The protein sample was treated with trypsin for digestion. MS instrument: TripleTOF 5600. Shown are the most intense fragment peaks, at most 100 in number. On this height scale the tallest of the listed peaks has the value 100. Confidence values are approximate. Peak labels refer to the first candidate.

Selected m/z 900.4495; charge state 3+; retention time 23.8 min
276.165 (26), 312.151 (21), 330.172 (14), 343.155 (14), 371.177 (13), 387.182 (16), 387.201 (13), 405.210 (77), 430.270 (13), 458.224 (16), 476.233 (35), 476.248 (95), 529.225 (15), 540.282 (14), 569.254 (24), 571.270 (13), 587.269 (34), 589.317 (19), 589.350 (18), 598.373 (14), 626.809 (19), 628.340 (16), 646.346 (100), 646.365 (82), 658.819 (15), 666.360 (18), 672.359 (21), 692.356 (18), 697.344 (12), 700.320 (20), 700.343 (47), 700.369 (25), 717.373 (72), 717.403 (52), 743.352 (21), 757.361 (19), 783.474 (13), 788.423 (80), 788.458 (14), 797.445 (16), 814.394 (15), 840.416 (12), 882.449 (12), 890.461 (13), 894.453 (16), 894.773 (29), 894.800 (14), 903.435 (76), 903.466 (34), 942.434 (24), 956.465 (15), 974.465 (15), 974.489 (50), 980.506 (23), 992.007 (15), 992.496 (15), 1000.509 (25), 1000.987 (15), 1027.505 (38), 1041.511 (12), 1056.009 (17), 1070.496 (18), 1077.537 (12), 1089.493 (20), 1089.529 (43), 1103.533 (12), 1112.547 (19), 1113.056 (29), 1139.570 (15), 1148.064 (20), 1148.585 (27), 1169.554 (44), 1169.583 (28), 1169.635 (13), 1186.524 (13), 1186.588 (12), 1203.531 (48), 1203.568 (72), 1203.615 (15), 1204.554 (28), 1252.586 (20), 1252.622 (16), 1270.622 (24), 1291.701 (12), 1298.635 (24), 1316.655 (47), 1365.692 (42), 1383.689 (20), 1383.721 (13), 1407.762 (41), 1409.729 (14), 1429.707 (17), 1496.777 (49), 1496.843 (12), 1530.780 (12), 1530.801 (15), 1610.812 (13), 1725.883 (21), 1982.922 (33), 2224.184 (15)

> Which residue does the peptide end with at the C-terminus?
Arginine, written R.

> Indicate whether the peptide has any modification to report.
No modification to report.

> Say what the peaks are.
276.165 is y_2 +TR; 405.210 is y_3 +E; 476.248 is y_4 +A; 589.317 is y_5 +L; 646.346 is y_6 +G; 717.403 is y_7 +A; 788.423 is y_8 +A; 903.466 is y_9 +D; 974.489 is y_10 +A; 1089.529 is y_11 +D; 1203.568 is y_12 +N; 1316.655 is y_13 +L; 658.819 is y_13(2+); 1429.707 is y_14 +I; 1530.780 is y_15 +T; 1000.509 is y_20(2+); 330.172 is b_3 +DTI; 387.182 is b_4 +G; 458.224 is b_5 +A; 587.269 is b_6 +E; 700.343 is b_7 +L; 757.361 is b_8 +G; 814.394 is b_9 +G; 942.434 is b_10 +Q; 1070.496 is b_11 +Q; 1169.583 is b_12 +V; 1270.622 is b_13 +T; 1383.721 is b_14 +I; 1496.777 is b_15 +L; 1610.812 is b_16 +N; 1725.883 is b_17 +D; 1982.922 is b_20 +ADA; 2224.184 is b_23 +AGL; 387.201 is y_3-18; 628.340 is y_6-18; 700.369 is y_7-17; 956.465 is y_10-18; 1186.524 is y_12-17; 1298.635 is y_13-18; 992.007 is y_20-17(2+); 1112.547 is y_22-18(2+); 1113.056 is y_22-17(2+); 1148.064 is y_23-18(2+); 1148.585 is y_23-17(2+); 312.151 is b_3-18; 569.254 is b_6-18; 1252.622 is b_13-18; 1365.692 is b_14-18; 672.359 is a_7; 894.453 is prec-18(3+); 894.773 is prec-17(3+); 343.155 is int LND; 894.800 is prec-18(3+) iso1; 992.496 is y_20-17(2+) iso1; 1204.554 is y_12 iso1

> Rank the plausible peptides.
1) DTIGAELGGQQVTILNDADAAGLAETR, probability 0.99

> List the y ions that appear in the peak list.
y2, y3, y4, y5, y6, y7, y8, y9, y10, y11, y12, y13, y14, y15 and y20.

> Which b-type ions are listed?
b3, b4, b5, b6, b7, b8, b9, b10, b11, b12, b13, b14, b15, b16, b17, b20 and b23.

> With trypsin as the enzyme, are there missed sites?
Missed cleavages: none.